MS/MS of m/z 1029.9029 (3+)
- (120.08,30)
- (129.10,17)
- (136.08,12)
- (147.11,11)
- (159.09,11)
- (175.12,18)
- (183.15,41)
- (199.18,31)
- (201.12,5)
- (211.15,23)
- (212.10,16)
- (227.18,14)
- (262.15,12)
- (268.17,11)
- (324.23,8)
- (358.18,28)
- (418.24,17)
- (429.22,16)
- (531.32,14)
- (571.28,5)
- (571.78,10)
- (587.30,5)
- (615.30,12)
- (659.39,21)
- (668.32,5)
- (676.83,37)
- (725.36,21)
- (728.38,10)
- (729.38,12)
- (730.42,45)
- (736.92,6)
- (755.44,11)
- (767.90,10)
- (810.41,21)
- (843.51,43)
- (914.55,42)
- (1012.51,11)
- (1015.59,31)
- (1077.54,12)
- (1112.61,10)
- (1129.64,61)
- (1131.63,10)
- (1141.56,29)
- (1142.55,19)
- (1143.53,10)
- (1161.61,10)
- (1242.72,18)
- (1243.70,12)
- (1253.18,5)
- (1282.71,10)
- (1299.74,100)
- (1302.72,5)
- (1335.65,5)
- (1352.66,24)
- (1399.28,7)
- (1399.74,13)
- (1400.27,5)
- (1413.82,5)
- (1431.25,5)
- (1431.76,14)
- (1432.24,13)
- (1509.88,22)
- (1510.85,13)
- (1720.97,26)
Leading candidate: LLPLM[+15.9949]AWLFHEPNPIGINTALAQLGVSR
Posterior probability: 0.85
Alternative assignments: LLPLMAW[+15.9949]LFHEPNPIGINTALAQLGVSR (0.15)
Same sequence; the site is what is uncertain.
PTMs: oxidation on M5; Molecular formula: C143H227N37O37S; Theoretical neutral mass: 3086.6739 Da; Error: +4.2 ppm; Share of listed intensity explained: 67%; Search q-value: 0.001; Neutral mass: 3086.687 Da
Peaks accounted for for the first candidate: y1 at 175.12, y2 at 262.15, y4 at 418.24, y5 at 531.32, y6 at 659.39, y7 at 730.42, y8 at 843.51, y9 at 914.55, y10 at 1015.59, y11 at 1129.64, y12 at 1242.72, y13 at 1299.74, y15 at 1509.88, y15^2 at 755.44, y17 at 1720.97, y26^2 at 1431.25, b2 at 227.18, b3 at 324.23, y11-NH3 at 1112.61, y13-NH3 at 1282.71, a2 at 199.18, LP-CO internal at 183.15, LP internal at 211.15, PN internal at 212.10, PIG internal at 268.17, PLM[+15.9949] internal at 358.18, PLM[+15.9949]A internal at 429.22, PLM[+15.9949]AW internal at 615.30, PLM[+15.9949]AWL internal at 728.38, Imm-F at 120.08, Imm-W at 159.09, y26^2 M+1 at 1431.76

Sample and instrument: The sample was sourced from Arabidopsis thaliana. Recorded for this sample: strain: Col-0; genotype: wild type; material: seedlings (cotyledons); treatment: none (no lincomycin); time: 6 days after sowing; extract: soluble protein fraction. The digest was prepared with trypsin. The instrument was Q Exactive.